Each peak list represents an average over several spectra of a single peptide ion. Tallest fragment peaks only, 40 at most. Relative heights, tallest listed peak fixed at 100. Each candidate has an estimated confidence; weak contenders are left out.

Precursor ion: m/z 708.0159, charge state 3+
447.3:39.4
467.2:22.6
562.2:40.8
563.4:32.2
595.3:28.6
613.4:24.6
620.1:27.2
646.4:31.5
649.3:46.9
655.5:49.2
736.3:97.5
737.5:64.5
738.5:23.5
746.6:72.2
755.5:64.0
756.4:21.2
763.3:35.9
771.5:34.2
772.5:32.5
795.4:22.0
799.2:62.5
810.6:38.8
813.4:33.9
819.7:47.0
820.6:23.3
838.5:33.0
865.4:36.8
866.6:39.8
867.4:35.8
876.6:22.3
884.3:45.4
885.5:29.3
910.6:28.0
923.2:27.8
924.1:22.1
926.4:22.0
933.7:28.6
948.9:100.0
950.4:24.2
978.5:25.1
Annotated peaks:
y4	447.3
b4-H2O	467.2
y5	562.2
b5-H2O	595.3
b5	613.4
y11 2+	620.1
y6	649.3
y12 2+	655.5
y7	736.3
y14 2+	755.5
b7-H2O	795.4
b7	813.4
y15 2+	819.7
b15 2+	838.5
y8	865.4
b17 2+	910.6
y9	978.5
Candidate: EEILQSLALM[Oxidation]LESSDGSQR
Confidence: 99%
Other candidates: none in contention
Modified residues: oxidation on M10
Explained intensity: 43%
Source protein: Nucleoid occlusion factor SlmA (slmA, P0C093)
Protein positions: 13-31
Protein's organism: Escherichia coli

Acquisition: The sample comes from Escherichia coli. For these spectra the fragmentation method was CID. Fragments were measured at unit resolution, so match them within 0.5 m/z.